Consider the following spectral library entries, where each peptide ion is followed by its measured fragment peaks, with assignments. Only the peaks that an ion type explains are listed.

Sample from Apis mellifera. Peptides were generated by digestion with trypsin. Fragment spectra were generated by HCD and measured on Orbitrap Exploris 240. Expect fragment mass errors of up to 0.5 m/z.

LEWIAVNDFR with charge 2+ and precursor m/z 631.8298
(120.21,27) (immonium F)
(157.16,11) (y1-18)
(159.21,100) (immonium W)
(175.23,17) (y1)
(215.21,29) (a2)
(225.24,9) (b2-18)
(243.17,30) (b2)
(322.26,49) (y2)
(429.28,12) (b3)
(551.36,8) (y4)
(650.34,10) (y5)
(721.41,32) (y6)
(834.50,13) (y7)
P(correct): 99%

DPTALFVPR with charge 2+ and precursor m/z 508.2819
(120.20,48) (immonium F)
(175.19,36) (y1)
(185.19,70) (a2)
(195.23,14) (b2-18)
(213.17,38) (b2)
(254.18,12) (y2-18)
(272.24,44) (y2)
(286.22,14) (a3)
(296.19,63) (b3-18)
(314.15,32) (b3)
(367.27,33) (b4-18)
(371.24,30) (y3)
(385.24,18) (b4)
(518.36,100) (y4)
(519.33,29) (y4 iso1)
(631.48,86) (y5)
(632.44,30) (y5 iso1)
(702.49,78) (y6)
(703.51,32) (y6 iso1)
(803.58,50) (y7)
(804.55,20) (y7 iso1)
P(correct): 99%